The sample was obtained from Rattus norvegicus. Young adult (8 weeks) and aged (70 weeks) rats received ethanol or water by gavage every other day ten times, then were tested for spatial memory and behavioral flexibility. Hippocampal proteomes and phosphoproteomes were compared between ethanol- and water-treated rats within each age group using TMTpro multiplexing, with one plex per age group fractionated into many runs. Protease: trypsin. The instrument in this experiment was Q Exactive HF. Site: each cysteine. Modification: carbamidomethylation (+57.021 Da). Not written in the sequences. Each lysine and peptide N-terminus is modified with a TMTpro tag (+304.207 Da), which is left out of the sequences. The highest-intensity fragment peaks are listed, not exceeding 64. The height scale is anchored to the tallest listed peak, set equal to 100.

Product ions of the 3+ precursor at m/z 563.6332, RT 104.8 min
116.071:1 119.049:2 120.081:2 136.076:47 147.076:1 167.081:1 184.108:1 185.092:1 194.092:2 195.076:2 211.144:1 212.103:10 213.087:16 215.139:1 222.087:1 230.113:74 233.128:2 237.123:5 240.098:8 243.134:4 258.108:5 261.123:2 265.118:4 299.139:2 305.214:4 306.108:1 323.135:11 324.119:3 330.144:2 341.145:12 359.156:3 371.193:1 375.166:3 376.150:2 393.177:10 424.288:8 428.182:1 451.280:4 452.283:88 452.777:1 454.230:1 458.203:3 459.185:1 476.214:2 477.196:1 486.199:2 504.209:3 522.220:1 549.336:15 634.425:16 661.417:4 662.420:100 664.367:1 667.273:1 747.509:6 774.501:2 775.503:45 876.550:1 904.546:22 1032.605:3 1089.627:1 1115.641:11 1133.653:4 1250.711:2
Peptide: FPLIEQTYYPN
Est. probability: 99%
Modified residues: only the fixed ones; Molecular formula: C75[13C]7H118N14[15N]2O22; Mass error: -0.3 ppm; Explained intensity: 90%; Bonds covered: 9 of 10; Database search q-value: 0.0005; Protein match: Synapsin-2 (Syn2, Q63537); Species: Rattus norvegicus; Observed mass: 1687.878 Da; Stretches of unproven order: P10-N11
Fragment ions: 230.113 (y2), 393.177 (y3), 452.283 (b1), 549.336 (b2), 662.420 (b3), 775.503 (b4), 904.546 (b5), 1032.605 (b6), 1133.653 (b7), 212.103 (y2-H2O), 213.087 (y2-NH3), 375.166 (y3-H2O), 376.150 (y3-NH3), 1115.641 (b7-H2O), 424.288 (a1), 634.425 (a3), 747.509 (a4), 876.550 (a5), 211.144 (int(PL)), 215.139 (int(IE-CO)), 233.128 (int(YP-CO)), 237.123 (int(TY-CO)), 240.098 (int(EQ-H2O)), 243.134 (int(IE)), 258.108 (int(EQ)), 261.123 (int(YP)), 265.118 (int(TY)), 341.145 (int(EQT-H2O)), 359.156 (int(EQT)), 371.193 (int(IEQ)), 428.182 (int(TYY)), 522.220 (int(EQTY)), 120.081 (F immonium), 136.076 (Y immonium), 305.214 (whole tag)